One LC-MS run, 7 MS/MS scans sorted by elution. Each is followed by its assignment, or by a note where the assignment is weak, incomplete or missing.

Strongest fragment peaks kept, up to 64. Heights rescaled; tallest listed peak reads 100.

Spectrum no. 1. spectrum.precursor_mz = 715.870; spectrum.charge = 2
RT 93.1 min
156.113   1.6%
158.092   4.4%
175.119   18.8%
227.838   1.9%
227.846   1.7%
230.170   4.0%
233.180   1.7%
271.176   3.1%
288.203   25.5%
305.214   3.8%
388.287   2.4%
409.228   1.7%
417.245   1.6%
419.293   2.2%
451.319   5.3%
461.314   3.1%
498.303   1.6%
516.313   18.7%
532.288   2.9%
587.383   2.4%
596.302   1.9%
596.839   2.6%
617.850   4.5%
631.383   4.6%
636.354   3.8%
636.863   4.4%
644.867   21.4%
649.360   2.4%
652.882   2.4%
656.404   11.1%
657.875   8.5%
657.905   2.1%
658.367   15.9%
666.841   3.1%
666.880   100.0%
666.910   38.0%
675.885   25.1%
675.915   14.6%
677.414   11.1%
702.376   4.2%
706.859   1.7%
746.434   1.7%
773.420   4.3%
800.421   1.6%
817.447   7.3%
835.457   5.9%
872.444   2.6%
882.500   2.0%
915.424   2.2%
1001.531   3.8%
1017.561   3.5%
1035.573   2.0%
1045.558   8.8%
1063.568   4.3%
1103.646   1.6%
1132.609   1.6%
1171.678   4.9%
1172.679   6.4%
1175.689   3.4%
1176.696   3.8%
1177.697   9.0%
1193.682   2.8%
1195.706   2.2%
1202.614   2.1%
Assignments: 158.092 (y1-NH3); 175.119 (y1); 271.176 (y2-NH3); 288.203 (y2); 305.214 (cleaved tag); 409.228 (b5-H3PO4++); 417.245 (y3); 461.314 (b1); 498.303 (y4-H2O); 516.313 (y4); 631.383 (b3-H3PO4); 666.880 (p-H3PO4++); 702.376 (y6); 706.859 (p-H2O++); 817.447 (b5-H3PO4); 872.444 (y8-H3PO4); 915.424 (b5); 1045.558 (b7-H3PO4)
Shortlist:
  (+304.21)-RTS(+79.97)ADVEIR - 0.70
  (+304.21)-RT(+79.97)SADVEIR - 0.25
The doubt is over which residue is modified.

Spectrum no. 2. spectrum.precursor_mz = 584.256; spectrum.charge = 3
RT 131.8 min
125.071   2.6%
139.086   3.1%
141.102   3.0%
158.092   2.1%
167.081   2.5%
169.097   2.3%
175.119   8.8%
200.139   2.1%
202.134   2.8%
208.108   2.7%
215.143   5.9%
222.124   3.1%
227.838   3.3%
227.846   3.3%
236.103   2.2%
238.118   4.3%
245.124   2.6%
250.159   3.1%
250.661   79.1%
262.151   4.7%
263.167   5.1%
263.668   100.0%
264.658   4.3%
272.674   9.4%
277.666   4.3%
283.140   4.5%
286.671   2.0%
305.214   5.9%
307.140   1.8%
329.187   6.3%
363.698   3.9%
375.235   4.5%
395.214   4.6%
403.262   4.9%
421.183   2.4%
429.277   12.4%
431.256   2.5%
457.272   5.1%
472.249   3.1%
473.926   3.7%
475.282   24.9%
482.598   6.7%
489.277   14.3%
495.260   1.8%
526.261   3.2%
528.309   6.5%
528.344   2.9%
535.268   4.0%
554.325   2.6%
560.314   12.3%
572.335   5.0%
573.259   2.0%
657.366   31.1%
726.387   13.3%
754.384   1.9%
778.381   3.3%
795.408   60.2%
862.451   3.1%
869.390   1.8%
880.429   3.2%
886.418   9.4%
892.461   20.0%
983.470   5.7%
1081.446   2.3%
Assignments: 158.092 (y1-NH3); 175.119 (y1); 245.124 (y2-NH3); 262.151 (y2); 283.140 (internal-PAN); 305.214 (cleaved tag); 329.187 (y6++); 363.698 (y7-H3PO4++); 375.235 (y3); 472.249 (y4-NH3); 475.282 (b2-H3PO4); 489.277 (y4); 560.314 (y5); 572.335 (b3-H3PO4); 573.259 (b2); 657.366 (y6); 726.387 (y7-H3PO4); 886.418 (y8-H3PO4); 983.470 (y9-H3PO4); 1081.446 (y9)
Shortlist:
  (+304.21)-TS(+79.97)PPC(+57.02)S(+79.97)PANLSR - 0.80
  (+304.21)-T(+79.97)SPPC(+57.02)S(+79.97)PANLSR - 0.15
The doubt is over which residue is modified.

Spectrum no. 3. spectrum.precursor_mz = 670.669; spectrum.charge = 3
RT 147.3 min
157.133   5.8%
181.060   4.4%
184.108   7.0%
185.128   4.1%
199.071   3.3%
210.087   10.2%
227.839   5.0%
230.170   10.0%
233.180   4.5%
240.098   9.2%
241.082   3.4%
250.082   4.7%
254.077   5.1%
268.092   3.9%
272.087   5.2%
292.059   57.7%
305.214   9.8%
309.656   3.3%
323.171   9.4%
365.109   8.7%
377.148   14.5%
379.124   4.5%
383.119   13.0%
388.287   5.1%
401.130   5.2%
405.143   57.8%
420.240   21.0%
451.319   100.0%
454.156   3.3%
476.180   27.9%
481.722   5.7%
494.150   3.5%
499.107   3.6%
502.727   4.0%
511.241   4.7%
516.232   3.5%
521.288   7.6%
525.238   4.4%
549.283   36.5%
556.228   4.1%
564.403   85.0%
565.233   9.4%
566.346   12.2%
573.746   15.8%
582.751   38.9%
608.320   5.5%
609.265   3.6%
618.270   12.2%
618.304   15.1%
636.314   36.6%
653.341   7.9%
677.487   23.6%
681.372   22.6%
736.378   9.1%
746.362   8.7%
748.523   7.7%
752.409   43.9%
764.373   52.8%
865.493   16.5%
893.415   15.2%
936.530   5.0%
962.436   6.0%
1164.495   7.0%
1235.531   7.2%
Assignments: 157.133 (internal-AL-CO); 185.128 (internal-AL); 305.214 (cleaved tag); 420.240 (b1); 451.319 (y1); 499.107 (internal-ES(+79.97)SD); 521.288 (a2); 549.283 (b2); 564.403 (y2); 608.320 (a3); 618.304 (b3-H2O); 636.314 (b3); 677.487 (y3); 736.378 (a4); 746.362 (b4-H2O); 748.523 (y4); 764.373 (b4); 893.415 (b5); 962.436 (b6-H3PO4); 1164.495 (b8-H3PO4); 1235.531 (b9-H3PO4)
Shortlist:
  (+304.21)-DESQES(+79.97)SDALLK(+304.21) - 0.85
  (+304.21)-DESQESS(+79.97)DALLK(+304.21) - 0.10
The doubt is over which residue is modified.
Explained intensity: 48%

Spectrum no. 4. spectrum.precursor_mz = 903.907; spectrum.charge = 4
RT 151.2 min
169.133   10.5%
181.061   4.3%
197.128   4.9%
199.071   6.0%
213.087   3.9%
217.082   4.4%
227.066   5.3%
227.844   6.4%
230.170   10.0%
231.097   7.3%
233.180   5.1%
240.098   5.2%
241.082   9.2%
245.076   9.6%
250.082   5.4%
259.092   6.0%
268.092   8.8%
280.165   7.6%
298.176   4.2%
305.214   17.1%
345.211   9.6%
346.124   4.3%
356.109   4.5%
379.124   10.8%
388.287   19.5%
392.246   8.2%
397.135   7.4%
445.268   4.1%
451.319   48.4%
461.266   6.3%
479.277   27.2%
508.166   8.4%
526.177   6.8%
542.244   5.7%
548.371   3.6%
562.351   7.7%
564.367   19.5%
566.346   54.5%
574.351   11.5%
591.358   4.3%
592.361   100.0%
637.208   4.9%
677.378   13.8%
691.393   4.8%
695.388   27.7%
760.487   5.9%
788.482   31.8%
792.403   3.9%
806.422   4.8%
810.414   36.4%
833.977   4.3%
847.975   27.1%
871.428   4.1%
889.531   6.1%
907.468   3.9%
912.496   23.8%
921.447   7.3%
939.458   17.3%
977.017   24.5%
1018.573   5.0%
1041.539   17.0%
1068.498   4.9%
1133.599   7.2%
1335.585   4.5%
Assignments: 169.133 (internal-PV-CO); 197.128 (internal-PV); 213.087 (internal-TE-H2O); 217.082 (internal-ED-CO); 227.066 (internal-ED-H2O); 231.097 (internal-TE); 241.082 (internal-EE-H2O); 245.076 (internal-ED); 259.092 (internal-EE); 280.165 (internal-SLP-H2O); 298.176 (internal-SLP); 305.214 (cleaved tag); 346.124 (internal-TED); 392.246 (b1); 451.319 (y1); 461.266 (b2-H2O); 479.277 (b2); 542.244 (internal-PVTED); 562.351 (internal-EK(+304.21)); 564.367 (a3); 566.346 (y2); 574.351 (b3-H2O); 592.361 (b3); 677.378 (y3-H2O); 691.393 (internal-EK(+304.21)E); 695.388 (y3); 760.487 (a5); 788.482 (b5); 792.403 (y4-H2O); 806.422 (internal-EDEK(+304.21)); 810.414 (y4); 847.975 (b10++); 889.531 (b6); 912.496 (b11++); 921.447 (y5-H2O); 939.458 (y5); 977.017 (b12++); 1018.573 (b7); 1041.539 (b13++); 1068.498 (y6); 1133.599 (b8)
Shortlist:
  (+304.21)-SSLPVTEDEK(+304.21)EEES(+79.97)S(+79.97)EEEDEDK(+304.21) - 0.99
Explained intensity: 81%

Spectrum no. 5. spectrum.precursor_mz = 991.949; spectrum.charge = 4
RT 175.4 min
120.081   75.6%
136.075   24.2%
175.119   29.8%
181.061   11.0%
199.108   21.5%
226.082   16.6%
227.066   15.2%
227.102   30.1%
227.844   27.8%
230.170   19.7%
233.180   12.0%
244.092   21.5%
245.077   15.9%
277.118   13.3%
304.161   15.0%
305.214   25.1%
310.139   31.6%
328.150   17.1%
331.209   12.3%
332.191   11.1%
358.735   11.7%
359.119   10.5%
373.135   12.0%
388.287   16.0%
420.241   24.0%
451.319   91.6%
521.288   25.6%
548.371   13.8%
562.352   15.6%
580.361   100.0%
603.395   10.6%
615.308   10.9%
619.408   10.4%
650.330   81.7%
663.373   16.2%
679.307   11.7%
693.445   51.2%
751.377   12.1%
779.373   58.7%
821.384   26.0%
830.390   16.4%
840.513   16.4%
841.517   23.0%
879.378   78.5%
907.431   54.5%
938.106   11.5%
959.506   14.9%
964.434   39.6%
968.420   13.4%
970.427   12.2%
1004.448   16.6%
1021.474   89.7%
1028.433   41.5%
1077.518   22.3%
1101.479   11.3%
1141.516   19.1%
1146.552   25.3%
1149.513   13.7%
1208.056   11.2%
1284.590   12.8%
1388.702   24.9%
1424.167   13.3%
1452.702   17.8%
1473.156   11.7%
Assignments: 136.075 (Imm-Y); 175.119 (y1); 304.161 (y2); 305.214 (cleaved tag); 310.139 (internal-PET-H2O); 328.150 (internal-PET); 420.241 (b1); 521.288 (b2); 615.308 (y5-CH4SO); 650.330 (b3); 679.307 (y5); 751.377 (a4); 779.373 (b4); 907.431 (b5); 964.434 (y8-CH4SO); 1004.448 (b6-NH3); 1021.474 (b6); 1028.433 (y8); 1077.518 (y9-CH4SO); 1141.516 (y9); 1208.056 (b18-H3PO4++); 1388.702 (y12-CH4SO); 1452.702 (y12)
Shortlist:
  (+304.21)-DTEEQNPETVNWEDRPST(+79.97)PTILGYEVM(+15.99)EER - 0.40
  (+304.21)-DTEEQNPET(+79.97)VNWEDRPSTPTILGYEVM(+15.99)EER - 0.30
  (+304.21)-DTEEQNPETVNWEDRPS(+79.97)TPTILGYEVM(+15.99)EER - 0.20
The doubt is over which residue is modified.

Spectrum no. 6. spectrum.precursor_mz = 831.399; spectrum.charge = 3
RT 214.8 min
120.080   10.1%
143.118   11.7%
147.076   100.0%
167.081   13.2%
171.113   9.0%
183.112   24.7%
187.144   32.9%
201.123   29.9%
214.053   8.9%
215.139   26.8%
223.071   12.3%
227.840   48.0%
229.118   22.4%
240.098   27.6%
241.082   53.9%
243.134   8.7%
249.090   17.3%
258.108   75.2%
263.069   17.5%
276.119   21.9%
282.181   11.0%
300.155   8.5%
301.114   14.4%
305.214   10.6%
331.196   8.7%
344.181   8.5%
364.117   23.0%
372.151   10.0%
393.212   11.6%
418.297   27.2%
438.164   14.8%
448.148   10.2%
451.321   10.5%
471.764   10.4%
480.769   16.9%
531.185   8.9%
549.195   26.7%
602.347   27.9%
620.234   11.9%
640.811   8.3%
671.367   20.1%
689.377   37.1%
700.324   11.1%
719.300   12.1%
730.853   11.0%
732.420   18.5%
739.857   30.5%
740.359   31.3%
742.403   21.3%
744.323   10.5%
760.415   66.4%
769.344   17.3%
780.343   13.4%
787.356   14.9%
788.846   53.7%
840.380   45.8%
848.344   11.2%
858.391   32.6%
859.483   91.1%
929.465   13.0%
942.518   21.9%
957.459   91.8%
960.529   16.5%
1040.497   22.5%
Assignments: 143.118 (internal-AV-CO); 147.076 (y1); 171.113 (internal-AV); 183.112 (internal-VT-H2O); 187.144 (internal-TL-CO); 201.123 (internal-VT); 215.139 (internal-TL); 229.118 (internal-VE); 243.134 (internal-LE); 249.090 (internal-TM(+15.99)); 258.108 (y2-H2O); 263.069 (internal-M(+15.99)D); 276.119 (y2); 300.155 (internal-AVE); 301.114 (internal-DGQ); 305.214 (cleaved tag); 344.181 (internal-TLE); 364.117 (internal-TM(+15.99)D); 372.151 (internal-DGQA); 418.297 (b1); 448.148 (internal-M(+15.99)DGQ); 602.347 (b3-H3PO4); 671.367 (y6-NH3); 689.377 (b4-H3PO4); 700.324 (b3); 760.415 (b5-H3PO4); 769.344 (b4-H2O); 787.356 (b4); 840.380 (b5-H2O); 858.391 (b5); 859.483 (b6-H3PO4); 929.465 (a6); 957.459 (b6); 960.529 (b7-H3PO4); 1040.497 (b7-H2O)
Shortlist:
  (+304.21)-IS(+79.97)DSAVTM(+15.99)DGQAVEVVTLEQ - 0.90
Explained intensity: 65%

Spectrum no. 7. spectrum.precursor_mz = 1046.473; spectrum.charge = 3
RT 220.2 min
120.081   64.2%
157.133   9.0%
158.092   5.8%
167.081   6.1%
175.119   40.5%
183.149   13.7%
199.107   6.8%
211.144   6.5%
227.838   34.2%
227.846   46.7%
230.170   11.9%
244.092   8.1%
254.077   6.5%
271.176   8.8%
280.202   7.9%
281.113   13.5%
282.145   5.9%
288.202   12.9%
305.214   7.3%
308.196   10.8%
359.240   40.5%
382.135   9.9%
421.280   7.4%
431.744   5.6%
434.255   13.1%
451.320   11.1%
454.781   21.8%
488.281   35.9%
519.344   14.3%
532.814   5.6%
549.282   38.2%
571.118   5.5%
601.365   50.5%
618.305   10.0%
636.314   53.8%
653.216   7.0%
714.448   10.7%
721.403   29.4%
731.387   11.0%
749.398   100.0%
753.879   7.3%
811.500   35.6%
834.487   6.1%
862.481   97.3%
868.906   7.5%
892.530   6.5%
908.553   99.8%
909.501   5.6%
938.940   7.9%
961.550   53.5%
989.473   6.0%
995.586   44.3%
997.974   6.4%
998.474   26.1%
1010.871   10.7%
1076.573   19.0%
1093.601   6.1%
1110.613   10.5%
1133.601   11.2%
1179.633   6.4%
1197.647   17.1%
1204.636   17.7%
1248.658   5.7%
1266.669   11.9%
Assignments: 158.092 (y1-NH3); 175.119 (y1); 183.149 (internal-PI-CO); 211.144 (internal-PI); 244.092 (internal-DQ); 271.176 (y2-NH3); 282.145 (internal-SPP); 288.202 (y2); 305.214 (cleaved tag); 308.196 (internal-PPI); 359.240 (y3); 421.280 (internal-PPIL); 434.255 (b1); 454.781 (y8++); 488.281 (y4); 549.282 (b2); 571.118 (internal-C(+57.02)S(+79.97)DQ); 601.365 (y5); 618.305 (b3-H2O); 636.314 (b3); 714.448 (y6); 721.403 (a4); 731.387 (b4-H2O); 749.398 (b4); 811.500 (y7); 834.487 (a5); 862.481 (b5); 908.553 (y8); 961.550 (b6); 995.586 (y9); 1110.613 (y10); 1179.633 (y11-H2O); 1197.647 (y11); 1266.669 (y12-H3PO4)
Shortlist:
  (+304.21)-EDSILVNGAC(+57.02)S(+79.97)DQS(+79.97)SDSPPILEAIR - 0.90
  (+304.21)-EDSILVNGAC(+57.02)S(+79.97)DQSS(+79.97)DSPPILEAIR - 0.05
The doubt is over which residue is modified.
Explained intensity: 70%

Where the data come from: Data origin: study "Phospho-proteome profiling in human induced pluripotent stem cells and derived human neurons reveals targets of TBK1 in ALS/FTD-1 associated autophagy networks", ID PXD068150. The sample was sourced from Homo sapiens. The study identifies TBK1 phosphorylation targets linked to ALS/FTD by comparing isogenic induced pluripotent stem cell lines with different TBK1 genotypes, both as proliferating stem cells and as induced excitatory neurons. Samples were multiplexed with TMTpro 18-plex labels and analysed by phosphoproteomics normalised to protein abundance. The sample: method: TMTpro 18-plex, Orbitrap HCD MS2. Proteins were cut into peptides with trypsin. Fragmentation used: HCD.